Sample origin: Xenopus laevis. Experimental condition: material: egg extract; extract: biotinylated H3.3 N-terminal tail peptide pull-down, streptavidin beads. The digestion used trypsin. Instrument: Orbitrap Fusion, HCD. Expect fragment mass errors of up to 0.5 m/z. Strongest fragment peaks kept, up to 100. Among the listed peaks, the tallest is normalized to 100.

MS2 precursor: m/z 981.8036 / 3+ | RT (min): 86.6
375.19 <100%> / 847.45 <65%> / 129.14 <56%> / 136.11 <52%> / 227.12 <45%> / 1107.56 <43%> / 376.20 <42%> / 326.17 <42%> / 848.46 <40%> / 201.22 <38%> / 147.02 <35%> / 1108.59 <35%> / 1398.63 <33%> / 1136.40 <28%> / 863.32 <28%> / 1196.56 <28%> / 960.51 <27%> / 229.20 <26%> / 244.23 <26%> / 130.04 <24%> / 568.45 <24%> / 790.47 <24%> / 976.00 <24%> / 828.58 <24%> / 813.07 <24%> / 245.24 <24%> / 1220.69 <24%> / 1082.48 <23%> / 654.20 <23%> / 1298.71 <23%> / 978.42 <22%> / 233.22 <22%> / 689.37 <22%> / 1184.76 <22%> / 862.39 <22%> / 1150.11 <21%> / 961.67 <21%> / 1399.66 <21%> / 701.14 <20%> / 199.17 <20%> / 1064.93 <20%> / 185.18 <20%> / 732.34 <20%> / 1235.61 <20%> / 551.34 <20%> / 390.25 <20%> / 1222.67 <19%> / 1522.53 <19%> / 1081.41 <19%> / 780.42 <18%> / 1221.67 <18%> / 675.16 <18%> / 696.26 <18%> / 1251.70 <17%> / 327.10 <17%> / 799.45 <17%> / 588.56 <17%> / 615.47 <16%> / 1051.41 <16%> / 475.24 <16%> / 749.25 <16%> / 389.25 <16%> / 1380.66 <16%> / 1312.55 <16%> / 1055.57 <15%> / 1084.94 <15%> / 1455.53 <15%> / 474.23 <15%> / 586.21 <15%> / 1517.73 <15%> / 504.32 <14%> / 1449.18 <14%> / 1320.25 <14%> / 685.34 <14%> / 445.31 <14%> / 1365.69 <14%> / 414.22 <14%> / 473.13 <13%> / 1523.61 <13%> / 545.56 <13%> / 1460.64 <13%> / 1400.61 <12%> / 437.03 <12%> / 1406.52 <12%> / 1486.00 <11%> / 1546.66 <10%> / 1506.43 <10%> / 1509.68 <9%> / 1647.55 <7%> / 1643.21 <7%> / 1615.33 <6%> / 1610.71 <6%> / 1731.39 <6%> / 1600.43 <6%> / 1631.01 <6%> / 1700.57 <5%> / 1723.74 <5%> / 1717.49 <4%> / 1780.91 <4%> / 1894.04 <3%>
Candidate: SDGPFSDESKGQYPEVIFLGTGSAVPMK [99%]
Modified residues: none
Formula: C131H199N31O44S
Calculated mass: 2942.4008 Da
Intensity explained: 38%
Measured neutral mass: 2942.389 Da
Stretches of unproven order: S1-P4, S6-K10, G11-Y13, P14-E15, G22-A24, P26-M27
Explained peaks:
* 147.02 = y1
* 375.19 = y3
* 474.23 = y4
* 689.37 = y7
* 790.47 = y8
* 847.45 = y9
* 960.51 = y10
* 1107.56 = y11
* 1220.69 = y12
* 1894.04 = y18
* 863.32 = y24^3
* 504.32 = b5
* 1398.63 = b13
* 813.07 = b15^2
* 1723.74 = b16
* 862.39 = b16^2
* 129.14 = y1-H2O
* 1380.66 = b13-H2O
* 1235.61 = b12 or b24^2
* 976.00 = p-H2O^3
* 136.11 = imm(Y)
* 848.46 = y9 isotope
* 961.67 = y10 isotope
* 1108.59 = y11 isotope
* 1221.67 = y12 isotope
* 1399.66 = b13 isotope